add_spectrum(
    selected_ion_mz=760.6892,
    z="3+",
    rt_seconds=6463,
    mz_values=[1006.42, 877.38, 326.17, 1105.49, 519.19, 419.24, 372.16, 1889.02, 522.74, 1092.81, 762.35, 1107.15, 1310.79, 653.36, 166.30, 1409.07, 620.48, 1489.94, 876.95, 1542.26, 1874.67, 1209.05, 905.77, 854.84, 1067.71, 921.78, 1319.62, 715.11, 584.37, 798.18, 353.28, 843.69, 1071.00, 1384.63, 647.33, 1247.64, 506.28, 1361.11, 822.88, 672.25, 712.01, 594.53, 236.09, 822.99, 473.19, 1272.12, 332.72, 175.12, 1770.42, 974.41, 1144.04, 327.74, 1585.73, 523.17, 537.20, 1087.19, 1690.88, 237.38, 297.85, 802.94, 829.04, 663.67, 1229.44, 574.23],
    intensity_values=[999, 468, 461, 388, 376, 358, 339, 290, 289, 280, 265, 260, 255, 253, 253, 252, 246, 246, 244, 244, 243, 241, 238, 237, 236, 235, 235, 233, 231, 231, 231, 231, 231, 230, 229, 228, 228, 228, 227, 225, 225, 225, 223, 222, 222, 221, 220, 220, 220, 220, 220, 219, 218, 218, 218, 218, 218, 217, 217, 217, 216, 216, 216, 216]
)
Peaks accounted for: [(175.12, "y1 +R"), (419.24, "y3 +PF"), (647.33, "y5 +NN"), (762.35, "y6 +D"), (877.38, "y7 +D"), (1006.42, "y8 +E"), (1105.49, "y9 +V"), (1319.62, "y11 +TI"), (537.20, "b4"), (326.17, "b3-CH4SO"), (372.16, "b3-H2O"), (519.19, "b4-H2O")]
Putative peptide: EM[+15.9949]LM[+15.9949]PEVVTIVEDDNNPFR
Chance of being right: 99%
Lower-ranked matches: n/a
Modified residues: oxidation on M2 and oxidation on M4
Chemical formula: C97H154N24O35S2
Calculated monoisotopic mass: 2279.0450 Da
Error: +0.3 ppm
Explained intensity: 27%
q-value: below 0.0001
Taxon: Chlamydomonas reinhardtii
Order taken from the database: E1-M4, P5-V8, T9-I10, P17-F18

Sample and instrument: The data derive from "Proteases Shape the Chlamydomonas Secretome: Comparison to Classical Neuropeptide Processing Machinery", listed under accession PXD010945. Source organism: Chlamydomonas reinhardtii. Sample details: material: soluble secretome of mating gametes; extract: SDS-PAGE gel slice, tryptic digest. enzyme=trypsin. Mass spectrometer used: Orbitrap Fusion.